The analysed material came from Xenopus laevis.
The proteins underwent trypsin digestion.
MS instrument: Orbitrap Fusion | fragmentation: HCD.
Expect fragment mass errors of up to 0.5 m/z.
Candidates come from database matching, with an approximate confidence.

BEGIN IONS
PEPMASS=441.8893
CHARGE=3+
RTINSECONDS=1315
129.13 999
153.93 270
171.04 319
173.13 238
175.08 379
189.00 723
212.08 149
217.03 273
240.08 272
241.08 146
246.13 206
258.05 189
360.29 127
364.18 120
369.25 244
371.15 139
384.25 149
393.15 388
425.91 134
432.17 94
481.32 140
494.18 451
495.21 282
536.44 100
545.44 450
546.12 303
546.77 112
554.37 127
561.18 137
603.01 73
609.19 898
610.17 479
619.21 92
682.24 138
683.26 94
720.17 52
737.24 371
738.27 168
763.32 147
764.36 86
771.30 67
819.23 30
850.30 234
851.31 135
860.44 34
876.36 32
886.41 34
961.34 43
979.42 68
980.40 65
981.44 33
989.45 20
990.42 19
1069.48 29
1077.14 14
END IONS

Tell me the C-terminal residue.
Arginine, written R.

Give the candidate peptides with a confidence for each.
#1 SEQELKDTFAR (99%)

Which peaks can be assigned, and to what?
173.13 -> b3++, 175.08 -> y1, 189.00 -> a2, 217.03 -> b2, 246.13 -> y2, 360.29 -> y6-H2O++, 369.25 -> y6++, 393.15 -> y3, 425.91 -> y7++, 481.32 -> y8-H2O++, 494.18 -> y4, 554.37 -> y9++, 609.19 -> y5, 610.17 -> y5 isotope, 619.21 -> y10++, 737.24 -> y6, 738.27 -> y6 isotope, 850.30 -> y7, 851.31 -> y7 isotope, 961.34 -> y8-H2O, 979.42 -> y8

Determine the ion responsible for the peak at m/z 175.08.
The peak at m/z 175.08 is assigned to y1, which represents the last residue (R), charge 1+.

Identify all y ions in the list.
y1, y2, y3, y4, y5, y6, y7, y8, y9 and y10.